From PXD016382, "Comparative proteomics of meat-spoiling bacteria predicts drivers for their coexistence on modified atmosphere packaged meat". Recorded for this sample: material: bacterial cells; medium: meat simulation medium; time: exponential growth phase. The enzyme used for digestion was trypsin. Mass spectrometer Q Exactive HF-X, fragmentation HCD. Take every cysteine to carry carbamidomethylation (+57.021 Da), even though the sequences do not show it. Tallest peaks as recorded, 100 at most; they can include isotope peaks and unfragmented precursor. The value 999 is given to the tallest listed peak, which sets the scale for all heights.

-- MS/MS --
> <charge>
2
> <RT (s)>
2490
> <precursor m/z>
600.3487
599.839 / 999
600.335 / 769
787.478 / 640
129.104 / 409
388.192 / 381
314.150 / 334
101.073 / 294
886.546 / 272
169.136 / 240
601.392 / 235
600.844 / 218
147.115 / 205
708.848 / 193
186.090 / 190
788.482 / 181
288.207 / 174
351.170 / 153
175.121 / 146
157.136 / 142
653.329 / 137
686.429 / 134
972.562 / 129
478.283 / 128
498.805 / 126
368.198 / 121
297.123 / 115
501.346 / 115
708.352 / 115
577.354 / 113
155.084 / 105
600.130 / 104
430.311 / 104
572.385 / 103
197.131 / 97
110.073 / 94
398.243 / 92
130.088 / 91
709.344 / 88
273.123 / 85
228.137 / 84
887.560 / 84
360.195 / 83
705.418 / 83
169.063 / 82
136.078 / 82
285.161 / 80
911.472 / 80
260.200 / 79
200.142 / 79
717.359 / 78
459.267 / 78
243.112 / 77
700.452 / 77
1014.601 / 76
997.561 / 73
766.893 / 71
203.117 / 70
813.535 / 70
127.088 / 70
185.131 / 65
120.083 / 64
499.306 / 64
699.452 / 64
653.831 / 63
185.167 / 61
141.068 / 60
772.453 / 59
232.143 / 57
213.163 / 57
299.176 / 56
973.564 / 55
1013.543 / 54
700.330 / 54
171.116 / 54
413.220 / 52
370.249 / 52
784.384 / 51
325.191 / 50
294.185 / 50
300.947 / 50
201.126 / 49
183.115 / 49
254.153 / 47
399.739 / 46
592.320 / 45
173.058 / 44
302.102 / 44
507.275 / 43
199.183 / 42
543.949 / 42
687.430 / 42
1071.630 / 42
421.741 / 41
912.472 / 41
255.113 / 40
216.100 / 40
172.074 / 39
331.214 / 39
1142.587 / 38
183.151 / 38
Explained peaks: imm Q (101.073); y1-H2O (129.104); y1-NH3 (130.088); y1 (147.115); b2-NH3 (169.063); b2 (186.090); y2 (260.200); b3-NH3 (297.123); b3 (314.150); b4 (413.220); y4 (430.311); y10-H2O++ (498.805); y10-H2O++ M+1 (499.306); y5 (501.346); y6 (572.385); y7 (686.429); y7 M+1 (687.430); y8 (787.478); y8 M+1 (788.482); y9 (886.546); y10 (1014.601)
Possible sequences:
1. ANQVTNAAGLLK - 99%
PTMs: none
Mass error: +13.2 ppm
Matched intensity: 31%
Protein: Methylenetetrahydrofolate--tRNA-(uracil-5-)-methyltransferase TrmFO (trmFO, A0A7Z8CXJ0)
Protein positions: 60-71
Observed mass: 1198.683 Da
Likely co-fragmented peptide: LGPVQYEGNHQVFVGR (3+), giving b2 (171.116); y1 (175.121); y2 (232.143); y3 (331.214); y4 (478.283); y5 (577.354); y6 (705.418); y9 (1013.543); y10 (1142.587)